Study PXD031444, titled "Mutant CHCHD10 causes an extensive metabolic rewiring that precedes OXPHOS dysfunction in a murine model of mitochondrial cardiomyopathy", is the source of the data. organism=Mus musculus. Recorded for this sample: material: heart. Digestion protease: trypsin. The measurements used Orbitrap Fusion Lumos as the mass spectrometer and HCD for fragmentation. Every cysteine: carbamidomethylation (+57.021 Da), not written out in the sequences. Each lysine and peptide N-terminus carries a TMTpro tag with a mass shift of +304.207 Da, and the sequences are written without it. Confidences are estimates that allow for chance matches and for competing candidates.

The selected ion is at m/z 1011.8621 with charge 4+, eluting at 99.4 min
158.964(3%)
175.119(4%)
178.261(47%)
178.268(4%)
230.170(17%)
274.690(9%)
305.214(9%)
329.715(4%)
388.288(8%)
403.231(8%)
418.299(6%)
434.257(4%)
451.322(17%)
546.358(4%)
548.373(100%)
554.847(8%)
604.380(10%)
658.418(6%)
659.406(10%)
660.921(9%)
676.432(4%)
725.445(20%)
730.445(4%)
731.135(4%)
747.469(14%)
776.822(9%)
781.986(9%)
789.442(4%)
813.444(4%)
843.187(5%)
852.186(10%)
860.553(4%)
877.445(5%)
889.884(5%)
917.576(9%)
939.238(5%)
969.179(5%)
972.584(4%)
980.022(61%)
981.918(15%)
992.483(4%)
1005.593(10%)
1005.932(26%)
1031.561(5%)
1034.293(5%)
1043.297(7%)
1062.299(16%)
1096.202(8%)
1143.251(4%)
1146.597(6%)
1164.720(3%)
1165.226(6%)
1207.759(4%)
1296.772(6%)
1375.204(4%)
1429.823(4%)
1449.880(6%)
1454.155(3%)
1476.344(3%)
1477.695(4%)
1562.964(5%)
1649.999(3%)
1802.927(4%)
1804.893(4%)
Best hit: EIKEVIELPVKHPELFEALGIAQPK [0.99]
Mods: only the fixed ones
Calculated monoisotopic mass: 4043.4181 Da
Cleavages seen: 18 of 24
Species: Mus musculus
Observed mass: 4043.419 Da
Stretches of unproven order: I2-E4, P9-K11, P13-E14, F16-E17
Assignments: y2(2+) = 274.69 | cleaved tag = 305.21 | b1 = 434.26 | y1 = 451.32 | y2 = 548.37 | b4(2+) = 554.85 | b5(2+) = 604.38 | y3-H2O = 658.42 | y3-NH3 = 659.41 | b6(2+) = 660.92 | y3 = 676.43 | b7(2+) = 725.45 | y4-NH3 = 730.45 | b11(3+) = 731.14 | y4 = 747.47 | b12(3+) = 776.82 | b8(2+) = 781.99 | b14(3+) = 852.19 | y5 = 860.55 | b15(3+) = 889.88 | y6 = 917.58 | b17(3+) = 981.92 | b18(3+) = 1005.59 | b18(3+) M+1 = 1005.93 | b19(3+) = 1043.30 | b20(3+) = 1062.30 | b11(2+) = 1096.20 | b12(2+) = 1164.72 | b12(2+) M+1 = 1165.23 | b5 = 1207.76 | b7 = 1449.88 | b8 = 1562.96